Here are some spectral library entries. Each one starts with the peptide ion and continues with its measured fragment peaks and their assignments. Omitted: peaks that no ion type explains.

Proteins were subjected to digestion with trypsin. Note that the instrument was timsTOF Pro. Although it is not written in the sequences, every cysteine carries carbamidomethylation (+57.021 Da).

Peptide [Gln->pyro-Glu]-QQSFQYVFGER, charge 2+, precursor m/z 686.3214
#1 240.099 4 (b2)
#2 327.131 9 (b3)
#3 361.184 22 (y3)
#4 446.204 8 (a4)
#5 456.186 4 (b4-H2O)
#6 474.204 20 (b4)
#7 491.226 7 (y4-NH3)
#8 508.250 66 (y4)
#9 526.226 3 (int. SFQY)
#10 602.256 5 (b5)
#11 607.321 61 (y5)
#12 737.320 4 (a6)
#13 765.317 29 (b6)
#14 770.382 100 (y6)
#15 898.438 44 (y7)
#16 1132.537 6 (y9)
How sure: 99%

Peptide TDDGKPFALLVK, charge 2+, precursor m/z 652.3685
#1 359.267 4 (y3)
#2 601.850 13 (y11^2+)
#3 641.403 4 (int. PFALLV)
#4 744.334 8 (b7-NH3)
#5 787.508 100 (y7)
#6 832.380 19 (b8)
#7 928.456 9 (b9-NH3)
#8 945.466 34 (b9)
#9 972.628 15 (y9)
#10 1040.542 12 (b10-H2O)
#11 1041.528 5 (b10-NH3)
#12 1087.664 8 (y10)
How sure: 99%

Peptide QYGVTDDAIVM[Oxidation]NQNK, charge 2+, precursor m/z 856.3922
#1 349.151 78 (b3)
#2 431.192 39 (b4-NH3)
#3 448.216 25 (b4)
#4 503.255 36 (y4)
#5 650.292 61 (y5)
#6 710.839 24 (y13^2+)
#7 749.361 100 (y6)
#8 762.298 22 (b7-NH3)
#9 792.369 45 (y14^2+)
#10 833.328 79 (b8-NH3)
#11 850.364 47 (b8)
#12 862.446 68 (y7)
#13 933.490 26 (y8)
#14 1048.514 23 (y9)
#15 1062.518 23 (b10)
#16 1163.530 36 (y10)
#17 1264.583 90 (y11)
How sure: 90%